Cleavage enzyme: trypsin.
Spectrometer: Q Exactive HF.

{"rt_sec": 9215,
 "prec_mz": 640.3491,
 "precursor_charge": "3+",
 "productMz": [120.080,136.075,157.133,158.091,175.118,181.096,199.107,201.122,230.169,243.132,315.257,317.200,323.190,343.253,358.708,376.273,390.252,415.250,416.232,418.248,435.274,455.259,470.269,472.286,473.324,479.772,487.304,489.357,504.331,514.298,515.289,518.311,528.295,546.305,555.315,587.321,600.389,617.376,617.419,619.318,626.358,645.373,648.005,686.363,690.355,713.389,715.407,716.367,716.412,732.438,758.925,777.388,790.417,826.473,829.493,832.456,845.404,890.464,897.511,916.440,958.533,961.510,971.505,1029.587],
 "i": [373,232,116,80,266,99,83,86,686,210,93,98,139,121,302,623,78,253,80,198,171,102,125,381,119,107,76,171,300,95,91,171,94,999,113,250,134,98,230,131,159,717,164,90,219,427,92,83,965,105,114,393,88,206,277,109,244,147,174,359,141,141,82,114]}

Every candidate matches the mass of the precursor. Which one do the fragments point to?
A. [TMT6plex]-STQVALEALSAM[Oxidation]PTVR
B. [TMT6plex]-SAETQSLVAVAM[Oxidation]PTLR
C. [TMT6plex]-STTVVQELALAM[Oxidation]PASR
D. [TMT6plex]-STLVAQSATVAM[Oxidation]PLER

Answer A: [TMT6plex]-STQVALEALSAM[Oxidation]PTVR. A count of matched b and y ions gives 14 for A, 2 for B, 3 for C and 5 for D.

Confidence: 0.99
Interpreted peaks:
m/z 546.305: b3
m/z 716.412: b5
m/z 645.373: b4
m/z 230.169: cleaved tag
m/z 713.389: y7-CH4SO
m/z 777.388: y7
m/z 472.286: y4
m/z 829.493: b6
m/z 175.118: y1
m/z 690.355: y6
m/z 243.132: internal-LE
m/z 826.473: y8-CH4SO
m/z 418.248: b2
m/z 897.511: y9-CH4SO
m/z 518.311: a3
m/z 626.358: y6-CH4SO
m/z 890.464: y8
m/z 958.533: b7
m/z 961.510: y9
m/z 619.318: y5
m/z 455.259: y4-NH3
m/z 181.096: internal-PT-H2O
m/z 617.376: a4
m/z 317.200: b1
m/z 528.295: b3-H2O
m/z 201.122: internal-LS
m/z 199.107: internal-PT
m/z 158.091: y1-NH3
m/z 390.252: a2